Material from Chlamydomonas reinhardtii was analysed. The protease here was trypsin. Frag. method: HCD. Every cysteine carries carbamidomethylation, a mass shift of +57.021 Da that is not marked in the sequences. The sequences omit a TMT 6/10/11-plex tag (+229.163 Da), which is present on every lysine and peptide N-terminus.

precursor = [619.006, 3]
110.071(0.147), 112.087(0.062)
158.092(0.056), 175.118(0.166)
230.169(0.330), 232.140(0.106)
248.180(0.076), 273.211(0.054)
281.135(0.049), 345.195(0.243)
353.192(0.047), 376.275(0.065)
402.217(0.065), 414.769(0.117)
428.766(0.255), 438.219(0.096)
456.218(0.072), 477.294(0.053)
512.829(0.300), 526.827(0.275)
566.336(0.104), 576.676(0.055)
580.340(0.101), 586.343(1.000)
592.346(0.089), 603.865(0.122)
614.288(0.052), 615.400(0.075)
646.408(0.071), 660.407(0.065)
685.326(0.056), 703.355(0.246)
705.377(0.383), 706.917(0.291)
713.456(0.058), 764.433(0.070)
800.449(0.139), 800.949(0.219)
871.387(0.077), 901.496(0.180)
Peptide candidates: {"DGPKPVPGIHS(ph)GR": "near certain"}
Mods: phosphorylation on S11
Monoisotopic mass: 1853.9919 Da
Intensity explained: 65%
Cleavages seen: 9 of 12
Organism: Chlamydomonas reinhardtii
Observed mass: 1853.996 Da
Residues the ladder does not order: P3-K4, P7-G8, H10-S11
Fragment matches: 586.343 (parent-H3PO4 3+); 705.377 (y7-H3PO4); 230.169 (whole tag); 706.917 (y12-H3PO4 2+); 526.827 (b6 2+); 428.766 (b4 2+); 345.195 (b1); 901.496 (y9-H3PO4); 175.118 (y1); 110.071 (immonium H); 603.865 (b8 2+); 232.140 (y2); 438.219 (y4-H3PO4); 402.217 (b2); 660.407 (b9 2+); 112.087 (immonium R-NH3); 158.092 (y1-NH3); 477.294 (b5 2+); 353.192 (y7-H3PO4 2+)